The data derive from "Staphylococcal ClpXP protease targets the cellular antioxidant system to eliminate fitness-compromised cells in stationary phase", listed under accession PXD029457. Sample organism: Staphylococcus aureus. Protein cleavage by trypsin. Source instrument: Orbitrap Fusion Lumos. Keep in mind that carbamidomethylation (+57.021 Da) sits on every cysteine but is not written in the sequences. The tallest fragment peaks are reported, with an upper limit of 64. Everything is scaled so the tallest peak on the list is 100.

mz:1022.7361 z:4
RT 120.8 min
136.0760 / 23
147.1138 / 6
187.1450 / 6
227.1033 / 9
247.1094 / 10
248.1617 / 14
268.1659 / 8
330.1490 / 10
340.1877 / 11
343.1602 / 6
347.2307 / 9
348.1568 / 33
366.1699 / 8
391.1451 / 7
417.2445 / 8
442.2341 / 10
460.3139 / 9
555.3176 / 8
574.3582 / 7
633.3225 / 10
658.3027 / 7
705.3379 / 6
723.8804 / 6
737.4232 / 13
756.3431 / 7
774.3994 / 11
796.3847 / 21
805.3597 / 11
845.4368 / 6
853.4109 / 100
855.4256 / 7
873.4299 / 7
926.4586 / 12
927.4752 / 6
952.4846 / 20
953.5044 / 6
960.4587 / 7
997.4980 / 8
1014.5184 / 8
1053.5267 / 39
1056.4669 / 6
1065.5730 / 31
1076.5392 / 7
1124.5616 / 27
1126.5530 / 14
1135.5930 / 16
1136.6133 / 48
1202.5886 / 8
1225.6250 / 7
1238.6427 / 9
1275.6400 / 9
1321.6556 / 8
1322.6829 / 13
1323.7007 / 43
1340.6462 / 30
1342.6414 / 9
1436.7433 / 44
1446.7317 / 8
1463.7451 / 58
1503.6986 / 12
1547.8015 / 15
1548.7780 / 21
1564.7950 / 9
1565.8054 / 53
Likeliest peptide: VAAEAIDGQAAEVDYIGM[Oxidation]PAVCFTEPELATVGYSEAQAK - 0.90
Elemental formula: C178H275N43O63S2 | Theoretical neutral mass: 4086.9078 Da | Cleavages seen: 18 of 38 | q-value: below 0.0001 | Neutral mass: 4086.915 Da | Order taken from the database: V1-A5, D7-Q9, I16-E25, P26-L28, S34-E35, A36-A38
Peak labels: 853.4109 y8 | 1463.7451 y14 | 1053.5267 y10 | 1340.6462 b14 | 1124.5616 y11 | 136.0760 immonium Y | 796.3847 y7 | 952.4846 y9 | 1126.5530 b12 | 926.4586 b10 | 1503.6986 b15 | 340.1877 internal PEL | 442.2341 b5 | 633.3225 y6 | 227.1033 internal EP | 997.4980 b11 | 555.3176 b6 | 268.1659 internal PAV | 1446.7317 y14-NH3 | 417.2445 y4 | 855.4256 b9 | 1225.6250 b13 | 147.1138 y1 | 343.1602 internal AAEA
Likely interfering peptide: YTTIQNWANNVYNLVTK [z=2] - 248.1617 y2 | 347.2307 y3 | 366.1699 b3 | 460.3139 y4 | 574.3582 y5 | 737.4232 y6